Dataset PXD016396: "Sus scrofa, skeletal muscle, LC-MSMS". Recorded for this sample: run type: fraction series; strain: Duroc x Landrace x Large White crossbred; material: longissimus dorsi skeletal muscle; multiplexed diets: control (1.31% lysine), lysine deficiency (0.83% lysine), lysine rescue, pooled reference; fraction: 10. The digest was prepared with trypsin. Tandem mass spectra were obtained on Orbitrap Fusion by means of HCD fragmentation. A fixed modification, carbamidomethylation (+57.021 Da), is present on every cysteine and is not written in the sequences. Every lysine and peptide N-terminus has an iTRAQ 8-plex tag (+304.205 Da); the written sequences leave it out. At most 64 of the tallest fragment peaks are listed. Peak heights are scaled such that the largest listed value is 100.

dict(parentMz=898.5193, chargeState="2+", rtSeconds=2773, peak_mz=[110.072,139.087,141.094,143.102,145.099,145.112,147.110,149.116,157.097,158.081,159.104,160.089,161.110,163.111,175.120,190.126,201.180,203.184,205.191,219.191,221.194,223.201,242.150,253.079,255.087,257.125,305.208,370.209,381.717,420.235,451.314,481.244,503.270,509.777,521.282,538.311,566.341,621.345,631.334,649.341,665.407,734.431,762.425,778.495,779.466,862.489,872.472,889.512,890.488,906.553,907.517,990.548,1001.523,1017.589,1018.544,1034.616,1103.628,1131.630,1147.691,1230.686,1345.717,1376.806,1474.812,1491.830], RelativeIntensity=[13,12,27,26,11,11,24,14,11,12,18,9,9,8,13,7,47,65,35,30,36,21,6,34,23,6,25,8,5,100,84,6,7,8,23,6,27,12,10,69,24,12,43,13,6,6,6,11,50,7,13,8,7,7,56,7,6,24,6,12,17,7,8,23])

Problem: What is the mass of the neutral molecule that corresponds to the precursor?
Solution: From (m/z − 1.00728) × 2 we get 1795.024 Da.

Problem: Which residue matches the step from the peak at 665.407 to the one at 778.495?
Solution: The spacing comes out at 113.088. That corresponds to leucine or isoleucine (L/I), residue mass 113.084.

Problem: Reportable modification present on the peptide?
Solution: The answer is no.

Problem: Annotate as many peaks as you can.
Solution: 420.24 (b1), 451.31 (y1), 649.34 (b3), 1018.54 (b6), 890.49 (b5), 762.43 (b4), 566.34 (y2), 305.21 (intact tag), 1131.63 (b7), 665.41 (y3), 521.28 (b2), 1345.72 (b9), 778.50 (y4), 734.43 (a4), 621.35 (a3), 1230.69 (b8), 889.51 (parent-H2O++), 631.33 (b3-H2O), 990.55 (a6), 370.21 (int QLQ), 503.27 (b2-H2O), 1017.59 (y6-NH3), 1034.62 (y6), 906.55 (y5), 1376.81 (y9), 1001.52 (b6-NH3), 1103.63 (a7), 862.49 (a5), 1147.69 (y7), 242.15 (int QL), 257.13 (int QQ), 872.47 (b5-H2O)

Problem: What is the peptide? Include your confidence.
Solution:
* DTQLQQIVDK	near certain, 99%

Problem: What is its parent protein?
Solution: Protein phosphatase 3 regulatory subunit B, alpha (PPP3R1, A0A4X1WA13), residues 329 to 338.